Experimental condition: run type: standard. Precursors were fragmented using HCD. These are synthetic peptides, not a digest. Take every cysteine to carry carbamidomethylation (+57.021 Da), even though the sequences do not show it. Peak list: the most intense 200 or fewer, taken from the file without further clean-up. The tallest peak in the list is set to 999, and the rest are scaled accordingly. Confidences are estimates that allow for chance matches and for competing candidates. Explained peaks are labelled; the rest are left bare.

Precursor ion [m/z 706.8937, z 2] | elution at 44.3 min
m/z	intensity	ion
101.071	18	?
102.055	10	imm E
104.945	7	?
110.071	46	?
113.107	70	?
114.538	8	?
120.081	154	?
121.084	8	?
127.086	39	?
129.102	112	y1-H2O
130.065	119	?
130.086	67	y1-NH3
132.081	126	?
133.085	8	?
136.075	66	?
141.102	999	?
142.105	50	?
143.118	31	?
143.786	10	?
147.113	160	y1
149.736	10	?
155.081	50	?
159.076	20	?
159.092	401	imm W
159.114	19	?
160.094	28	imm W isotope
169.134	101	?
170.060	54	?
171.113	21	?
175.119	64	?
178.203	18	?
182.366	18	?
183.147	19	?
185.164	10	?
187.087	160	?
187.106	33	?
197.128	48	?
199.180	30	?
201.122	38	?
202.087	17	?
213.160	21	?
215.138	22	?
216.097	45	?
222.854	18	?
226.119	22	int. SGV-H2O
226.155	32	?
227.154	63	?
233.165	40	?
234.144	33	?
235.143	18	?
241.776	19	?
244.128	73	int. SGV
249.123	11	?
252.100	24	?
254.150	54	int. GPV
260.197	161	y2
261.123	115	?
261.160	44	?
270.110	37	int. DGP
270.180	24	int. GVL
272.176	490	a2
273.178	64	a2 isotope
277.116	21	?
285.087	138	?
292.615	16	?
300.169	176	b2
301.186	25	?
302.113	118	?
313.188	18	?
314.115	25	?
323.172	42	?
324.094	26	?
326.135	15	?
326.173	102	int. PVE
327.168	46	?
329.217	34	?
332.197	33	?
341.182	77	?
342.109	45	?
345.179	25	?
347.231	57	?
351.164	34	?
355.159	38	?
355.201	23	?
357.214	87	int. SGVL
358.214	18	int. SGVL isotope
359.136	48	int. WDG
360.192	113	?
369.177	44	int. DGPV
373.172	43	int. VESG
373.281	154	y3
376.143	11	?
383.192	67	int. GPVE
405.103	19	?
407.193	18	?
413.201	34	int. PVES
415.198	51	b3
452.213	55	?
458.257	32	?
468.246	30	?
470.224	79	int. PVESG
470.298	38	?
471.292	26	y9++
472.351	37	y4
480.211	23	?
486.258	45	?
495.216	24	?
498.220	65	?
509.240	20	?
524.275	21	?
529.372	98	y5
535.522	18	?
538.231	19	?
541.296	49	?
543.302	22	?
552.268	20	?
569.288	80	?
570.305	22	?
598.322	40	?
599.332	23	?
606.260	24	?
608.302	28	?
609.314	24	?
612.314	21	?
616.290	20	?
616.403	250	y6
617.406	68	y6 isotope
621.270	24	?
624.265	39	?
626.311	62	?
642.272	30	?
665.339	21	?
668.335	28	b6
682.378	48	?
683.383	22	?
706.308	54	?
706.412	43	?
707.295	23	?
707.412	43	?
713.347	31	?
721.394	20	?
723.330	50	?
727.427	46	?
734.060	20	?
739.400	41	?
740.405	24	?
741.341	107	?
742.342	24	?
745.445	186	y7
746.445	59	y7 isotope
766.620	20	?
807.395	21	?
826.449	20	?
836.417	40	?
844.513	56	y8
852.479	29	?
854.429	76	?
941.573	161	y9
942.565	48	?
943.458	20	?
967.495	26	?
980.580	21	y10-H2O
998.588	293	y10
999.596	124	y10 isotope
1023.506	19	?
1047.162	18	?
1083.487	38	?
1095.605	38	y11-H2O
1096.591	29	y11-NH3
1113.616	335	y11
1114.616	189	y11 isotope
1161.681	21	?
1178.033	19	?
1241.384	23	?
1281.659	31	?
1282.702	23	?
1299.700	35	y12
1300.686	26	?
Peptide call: IWDGPVESGVLLK (prob. 0.99)
Mods: none; Molecular formula: C66H105N15O19; Calculated mass: 1411.7711 Da; Precursor mass error: +1.2 ppm; Explained intensity: 43%; Bond coverage: 12 of 12; Order not shown by the fragments: none